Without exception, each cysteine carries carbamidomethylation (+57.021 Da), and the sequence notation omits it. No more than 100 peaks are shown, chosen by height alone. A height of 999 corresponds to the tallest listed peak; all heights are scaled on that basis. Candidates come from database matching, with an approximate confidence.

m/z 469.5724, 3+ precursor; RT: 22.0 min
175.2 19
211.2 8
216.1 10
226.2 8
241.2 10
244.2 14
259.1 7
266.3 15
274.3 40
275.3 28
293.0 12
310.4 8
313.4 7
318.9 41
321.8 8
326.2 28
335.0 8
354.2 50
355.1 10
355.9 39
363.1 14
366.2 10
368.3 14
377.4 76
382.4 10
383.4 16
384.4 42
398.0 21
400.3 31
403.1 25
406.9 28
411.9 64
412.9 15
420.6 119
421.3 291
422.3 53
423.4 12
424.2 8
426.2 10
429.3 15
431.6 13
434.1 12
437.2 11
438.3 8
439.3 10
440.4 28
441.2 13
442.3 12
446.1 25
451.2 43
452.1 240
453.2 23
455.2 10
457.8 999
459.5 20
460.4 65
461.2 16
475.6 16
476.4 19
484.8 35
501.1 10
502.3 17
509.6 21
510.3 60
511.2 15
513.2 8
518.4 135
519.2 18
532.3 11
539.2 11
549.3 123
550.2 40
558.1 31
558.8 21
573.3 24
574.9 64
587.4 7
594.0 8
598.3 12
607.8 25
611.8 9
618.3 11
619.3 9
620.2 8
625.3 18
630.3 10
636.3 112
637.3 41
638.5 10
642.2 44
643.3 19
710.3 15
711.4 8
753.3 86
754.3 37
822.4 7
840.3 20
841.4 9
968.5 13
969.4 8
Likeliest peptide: EEIRDQSQFVR
Confidence: 99%
PTMs: none
Monoisotopic mass: 1405.6950 Da
Bonds covered: 7 of 10
Source protein: HNH nuclease domain-containing protein (CHLRE_02g111300v5, A8I392)
Location: 137-147
Protein's organism: Chlamydomonas reinhardtii
Measured neutral mass: 1405.695 Da
Identified fragments: 274.3 y2, 421.3 y3, 549.3 y4, 636.3 y5, 318.9 y5^2, 440.4 y7^2, 518.4 y8^2, 574.9 y9^2, 354.2 b3-H2O, 510.3 b4-H2O, 753.3 b6-H2O, 420.6 b7-H2O^2 or y10-H2O^3, 355.1 b3-H2O isotope, 422.3 y3 isotope, 511.2 b4-H2O isotope, 550.2 y4 isotope, 637.3 y5 isotope, 754.3 b6-H2O isotope

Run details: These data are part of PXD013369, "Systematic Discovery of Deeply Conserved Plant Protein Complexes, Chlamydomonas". Biological source: Chlamydomonas reinhardtii. The protease here was trypsin. How were the ions fragmented? By CID. Fragments were measured at unit resolution, so match them within 0.5 m/z.